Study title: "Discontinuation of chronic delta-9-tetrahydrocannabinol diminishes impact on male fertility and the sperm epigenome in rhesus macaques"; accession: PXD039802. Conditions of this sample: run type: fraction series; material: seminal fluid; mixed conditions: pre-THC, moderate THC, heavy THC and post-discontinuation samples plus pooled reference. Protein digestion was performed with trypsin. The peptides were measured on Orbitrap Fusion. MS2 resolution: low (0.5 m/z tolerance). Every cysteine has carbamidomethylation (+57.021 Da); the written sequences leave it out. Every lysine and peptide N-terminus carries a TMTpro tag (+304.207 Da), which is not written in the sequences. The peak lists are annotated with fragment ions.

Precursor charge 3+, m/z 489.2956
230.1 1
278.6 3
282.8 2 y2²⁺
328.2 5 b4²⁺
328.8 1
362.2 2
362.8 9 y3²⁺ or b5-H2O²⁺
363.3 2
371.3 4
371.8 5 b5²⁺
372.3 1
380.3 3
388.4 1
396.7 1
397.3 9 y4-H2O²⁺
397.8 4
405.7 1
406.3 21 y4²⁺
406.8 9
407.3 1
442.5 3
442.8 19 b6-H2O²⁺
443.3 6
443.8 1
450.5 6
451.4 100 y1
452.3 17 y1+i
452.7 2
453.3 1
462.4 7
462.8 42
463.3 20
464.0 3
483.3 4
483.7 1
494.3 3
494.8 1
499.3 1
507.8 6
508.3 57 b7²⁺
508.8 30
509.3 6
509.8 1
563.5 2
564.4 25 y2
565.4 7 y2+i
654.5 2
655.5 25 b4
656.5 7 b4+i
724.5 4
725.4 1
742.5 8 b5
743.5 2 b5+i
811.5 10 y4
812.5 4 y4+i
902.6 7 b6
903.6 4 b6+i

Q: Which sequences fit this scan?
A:
  GPPVSCIK | 99%

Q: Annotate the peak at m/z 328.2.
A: The signal at m/z 328.2 corresponds to b4²⁺, namely the first 4 residues (GPPV), charge 2+.

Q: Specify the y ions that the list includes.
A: y1, y2 and y4.